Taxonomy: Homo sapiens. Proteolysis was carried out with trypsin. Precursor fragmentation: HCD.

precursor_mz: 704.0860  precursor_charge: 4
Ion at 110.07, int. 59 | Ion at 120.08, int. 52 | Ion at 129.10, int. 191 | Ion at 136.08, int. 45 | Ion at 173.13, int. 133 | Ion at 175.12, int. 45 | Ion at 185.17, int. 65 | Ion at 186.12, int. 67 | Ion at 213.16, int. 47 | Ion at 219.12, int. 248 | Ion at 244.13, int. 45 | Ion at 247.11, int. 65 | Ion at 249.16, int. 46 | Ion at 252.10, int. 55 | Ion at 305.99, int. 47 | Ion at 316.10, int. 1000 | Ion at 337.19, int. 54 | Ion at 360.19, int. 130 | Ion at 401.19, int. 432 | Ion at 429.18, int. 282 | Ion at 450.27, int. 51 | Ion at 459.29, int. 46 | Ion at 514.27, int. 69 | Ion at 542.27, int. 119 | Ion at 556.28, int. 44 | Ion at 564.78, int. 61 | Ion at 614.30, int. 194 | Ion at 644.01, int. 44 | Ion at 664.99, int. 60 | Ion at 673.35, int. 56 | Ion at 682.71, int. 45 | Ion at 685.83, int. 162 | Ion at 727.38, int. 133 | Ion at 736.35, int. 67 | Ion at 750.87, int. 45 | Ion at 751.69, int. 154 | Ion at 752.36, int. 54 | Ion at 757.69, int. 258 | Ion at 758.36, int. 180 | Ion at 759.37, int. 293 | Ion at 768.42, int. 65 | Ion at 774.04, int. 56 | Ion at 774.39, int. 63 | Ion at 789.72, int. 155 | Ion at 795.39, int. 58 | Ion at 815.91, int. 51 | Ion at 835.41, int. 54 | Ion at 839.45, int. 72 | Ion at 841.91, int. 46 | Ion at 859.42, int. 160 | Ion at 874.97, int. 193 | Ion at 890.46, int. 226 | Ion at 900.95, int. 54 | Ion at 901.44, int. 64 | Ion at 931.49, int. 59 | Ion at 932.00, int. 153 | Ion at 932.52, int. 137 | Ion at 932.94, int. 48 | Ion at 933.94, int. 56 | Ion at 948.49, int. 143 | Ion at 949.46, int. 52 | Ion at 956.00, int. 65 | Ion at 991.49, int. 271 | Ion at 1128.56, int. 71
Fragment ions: 110.07 = immonium H, 120.08 = immonium F, 136.08 = immonium Y, 175.12 = y1, 244.13 = DK internal, 316.10 = b3-NH3, 429.18 = b4-NH3, 542.27 = b5-NH3, 556.28 = y9-NH3++, 564.78 = y9++, 614.30 = y5, 685.83 = y11++, 727.38 = y6, 752.36 = y18+++, 759.37 = y12++, 815.91 = y13++, 859.42 = y14++, 890.46 = y7, 991.49 = y8, 1128.56 = y9
Candidates, best first:
1) QGM(ox)IIYDKMSIFNQHTYLSQHSR (85%)
2) QGMIIYDKM(ox)SIFNQHTYLSQHSR (5%)
PTMs: oxidation on M3; Theoretical neutral mass: 2812.3425 Da; Matched intensity: 44%; Bonds covered: 11 of 22; Protein match: Zinc finger protein 420 (ZNF420, Q8TAQ5); Position in protein: 109-131; Observed mass: 2812.315 Da; Residues the ladder does not order: Q1-I5, Y6-M9, N13-Q14, S19-S22